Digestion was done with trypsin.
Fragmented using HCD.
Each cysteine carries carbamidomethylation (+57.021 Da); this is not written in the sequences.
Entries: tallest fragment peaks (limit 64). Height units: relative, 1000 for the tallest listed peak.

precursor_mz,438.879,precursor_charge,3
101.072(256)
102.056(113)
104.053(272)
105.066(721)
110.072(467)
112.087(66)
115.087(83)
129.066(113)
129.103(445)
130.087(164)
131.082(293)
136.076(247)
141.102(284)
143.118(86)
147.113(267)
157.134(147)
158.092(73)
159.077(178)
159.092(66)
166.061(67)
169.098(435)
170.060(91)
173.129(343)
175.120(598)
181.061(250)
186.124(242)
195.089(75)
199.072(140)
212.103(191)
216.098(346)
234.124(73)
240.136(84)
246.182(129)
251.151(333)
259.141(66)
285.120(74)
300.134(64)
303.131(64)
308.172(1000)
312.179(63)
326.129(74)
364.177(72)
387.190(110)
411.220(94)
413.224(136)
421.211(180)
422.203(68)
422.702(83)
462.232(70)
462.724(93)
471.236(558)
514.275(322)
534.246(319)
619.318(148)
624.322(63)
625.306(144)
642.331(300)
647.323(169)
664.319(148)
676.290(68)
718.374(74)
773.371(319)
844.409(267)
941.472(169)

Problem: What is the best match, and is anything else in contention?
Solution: SQSAPAMQTTHR, very high, 99%

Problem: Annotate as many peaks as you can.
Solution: [(175.120, "y1"), (471.236, "y8²⁺"), (110.072, "immonium H"), (216.098, "b2"), (514.275, "y4"), (773.371, "y6"), (642.331, "y5"), (104.053, "immonium M"), (844.409, "y7"), (101.072, "immonium Q"), (941.472, "y8"), (625.306, "y5-NH3"), (199.072, "b2-NH3"), (413.224, "y3"), (387.190, "y6²⁺"), (462.724, "y8-NH3²⁺"), (240.136, "int. APA"), (422.702, "y7²⁺"), (285.120, "b3-H2O"), (158.092, "y1-NH3"), (462.232, "y8-H2O²⁺"), (112.087, "immonium R-NH3"), (303.131, "b3"), (624.322, "y5-H2O"), (312.179, "y2")]

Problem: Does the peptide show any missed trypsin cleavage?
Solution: It has none.